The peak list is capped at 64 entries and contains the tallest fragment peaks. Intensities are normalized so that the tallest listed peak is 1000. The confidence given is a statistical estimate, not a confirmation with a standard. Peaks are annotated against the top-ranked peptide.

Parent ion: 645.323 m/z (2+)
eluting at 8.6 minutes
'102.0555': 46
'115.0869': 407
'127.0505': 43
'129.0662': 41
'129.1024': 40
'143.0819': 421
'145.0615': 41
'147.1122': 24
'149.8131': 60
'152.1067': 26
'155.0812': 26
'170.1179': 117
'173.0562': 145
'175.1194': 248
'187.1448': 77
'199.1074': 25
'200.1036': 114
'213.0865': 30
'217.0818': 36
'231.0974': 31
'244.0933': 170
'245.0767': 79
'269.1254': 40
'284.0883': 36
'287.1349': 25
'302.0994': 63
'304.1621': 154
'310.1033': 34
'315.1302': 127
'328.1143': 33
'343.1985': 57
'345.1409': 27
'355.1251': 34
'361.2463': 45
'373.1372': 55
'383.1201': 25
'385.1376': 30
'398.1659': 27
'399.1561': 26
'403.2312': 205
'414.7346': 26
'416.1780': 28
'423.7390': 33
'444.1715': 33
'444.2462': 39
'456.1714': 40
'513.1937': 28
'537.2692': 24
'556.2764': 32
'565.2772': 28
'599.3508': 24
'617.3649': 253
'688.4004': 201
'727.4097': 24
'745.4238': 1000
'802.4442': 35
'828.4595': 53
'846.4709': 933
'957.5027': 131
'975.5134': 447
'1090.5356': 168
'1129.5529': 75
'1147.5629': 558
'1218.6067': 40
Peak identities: y1 = 175.12; y2 = 304.16; y3 = 403.23; y4 = 617.36; y5 = 688.40; y6 = 745.42; y7 = 846.47; y7²⁺ = 423.74; y8 = 975.51; y9 = 1090.54; y10 = 1147.56; y11 = 1218.61; b2 = 143.08; b3 = 200.10; b4 = 315.13; b5 = 444.17; y2-NH3 = 287.13; y4-H2O = 599.35; y6-H2O = 727.41; y7-H2O = 828.46; y7-H2O²⁺ = 414.73; y8-H2O = 957.50; y10-H2O = 1129.55; y10-H2O²⁺ = 565.28; a2 = 115.09; a5 = 416.18; int(AG) = 129.07; int(GD-CO) = 145.06; int(GD) = 173.06; int(ET-H2O) = 213.09; int(DE-CO) = 217.08; int(ET) = 231.10; int(AGD) = 244.09; int(DE) = 245.08; int(GDE-H2O) = 284.09; int(GDE) = 302.10; int(GAK(hib)) = 343.20; int(AGDE) = 373.14; int(TGAK(hib)) = 444.25; imm E = 102.06
Assignment: AAGDETGAK(hib)VER
Conf.: 90%
Formula: C52H88N16O22; Calculated mass: 1288.6259 Da; Backbone bonds with an ion: 11 of 11; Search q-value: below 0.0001; Observed mass: 1288.631 Da; Order taken from the database: none

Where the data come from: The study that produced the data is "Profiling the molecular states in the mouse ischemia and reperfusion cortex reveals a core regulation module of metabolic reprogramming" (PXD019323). Organism(s): Mus musculus. The proteins were cleaved with trypsin. Instrument used: Q Exactive Plus. Fragmentation used: HCD.